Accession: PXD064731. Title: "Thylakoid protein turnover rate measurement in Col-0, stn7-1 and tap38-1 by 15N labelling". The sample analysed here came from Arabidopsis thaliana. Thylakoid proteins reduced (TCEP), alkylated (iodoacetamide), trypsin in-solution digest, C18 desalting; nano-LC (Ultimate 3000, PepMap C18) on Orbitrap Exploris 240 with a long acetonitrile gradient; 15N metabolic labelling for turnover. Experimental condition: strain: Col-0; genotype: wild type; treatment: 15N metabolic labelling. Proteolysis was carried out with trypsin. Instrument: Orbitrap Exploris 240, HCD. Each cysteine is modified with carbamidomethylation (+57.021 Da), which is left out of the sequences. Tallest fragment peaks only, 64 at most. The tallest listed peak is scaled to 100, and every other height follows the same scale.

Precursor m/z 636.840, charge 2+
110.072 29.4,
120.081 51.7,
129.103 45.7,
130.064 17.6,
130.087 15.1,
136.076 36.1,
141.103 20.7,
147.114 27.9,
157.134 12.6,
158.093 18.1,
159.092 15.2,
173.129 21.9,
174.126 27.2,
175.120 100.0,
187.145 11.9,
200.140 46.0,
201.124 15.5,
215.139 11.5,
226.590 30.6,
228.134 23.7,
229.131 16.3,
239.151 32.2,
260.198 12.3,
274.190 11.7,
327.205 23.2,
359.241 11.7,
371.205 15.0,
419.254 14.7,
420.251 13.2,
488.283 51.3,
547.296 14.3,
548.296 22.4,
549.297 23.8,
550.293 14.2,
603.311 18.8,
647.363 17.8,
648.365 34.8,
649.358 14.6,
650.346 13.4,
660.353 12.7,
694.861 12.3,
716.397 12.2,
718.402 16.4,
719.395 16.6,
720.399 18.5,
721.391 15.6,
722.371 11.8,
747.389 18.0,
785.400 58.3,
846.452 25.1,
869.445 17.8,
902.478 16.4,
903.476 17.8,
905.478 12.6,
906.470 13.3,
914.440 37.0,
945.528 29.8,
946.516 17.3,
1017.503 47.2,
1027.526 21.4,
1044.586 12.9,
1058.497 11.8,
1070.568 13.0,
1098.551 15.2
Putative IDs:
- VRDWIDEIAR	very high, 99%
Share of listed intensity explained: 36%
Ion assignments: 175.120 = y1; 359.241 = y3; 488.283 = y4; 603.311 = y5; 716.397 = y6; 902.478 = y7; 1017.503 = y8; 371.205 = b3; 785.400 = b6; 914.440 = b7; 1027.526 = b8; 1098.551 = b9; 158.093 = y1-NH3; 229.131 = y2-NH3; 239.151 = b2-NH3; 1070.568 = a9; 159.092 = imm W; 903.476 = y7 isotope